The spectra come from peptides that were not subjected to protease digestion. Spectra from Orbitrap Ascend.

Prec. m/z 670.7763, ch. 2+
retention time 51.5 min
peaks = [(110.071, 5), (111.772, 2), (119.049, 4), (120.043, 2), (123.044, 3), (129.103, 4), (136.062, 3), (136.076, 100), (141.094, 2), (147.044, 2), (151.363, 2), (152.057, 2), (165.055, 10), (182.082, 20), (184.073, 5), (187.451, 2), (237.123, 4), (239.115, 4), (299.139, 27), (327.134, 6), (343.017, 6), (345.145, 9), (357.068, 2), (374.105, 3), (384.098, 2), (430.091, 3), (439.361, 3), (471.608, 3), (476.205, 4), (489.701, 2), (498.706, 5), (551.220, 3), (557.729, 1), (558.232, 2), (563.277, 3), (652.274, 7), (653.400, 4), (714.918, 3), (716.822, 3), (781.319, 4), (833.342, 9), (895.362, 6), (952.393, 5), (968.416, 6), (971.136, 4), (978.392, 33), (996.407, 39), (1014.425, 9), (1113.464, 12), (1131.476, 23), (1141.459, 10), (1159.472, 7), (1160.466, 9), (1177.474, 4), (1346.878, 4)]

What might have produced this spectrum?
  YYDTHTNTYY (99%)

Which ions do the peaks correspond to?
182.082 y1; 345.145 y2; 1014.425 y8; 1177.474 y9; 327.134 b2; 781.319 b6; 895.362 b7; 996.407 b8; 498.706 b8²⁺; 1159.472 b9; 1160.466 y9-NH3; 978.392 b8-H2O; 489.701 b8-H2O²⁺; 1141.459 b9-H2O; 299.139 a2; 968.416 a8; 1131.476 a9; 239.115 int(TH); 110.071 immonium H; 136.076 immonium Y

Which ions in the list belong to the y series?
y1, y2, y8 and y9.

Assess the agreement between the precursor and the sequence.
Calculation gives m/z 670.7751, hence an error of +1.8 ppm.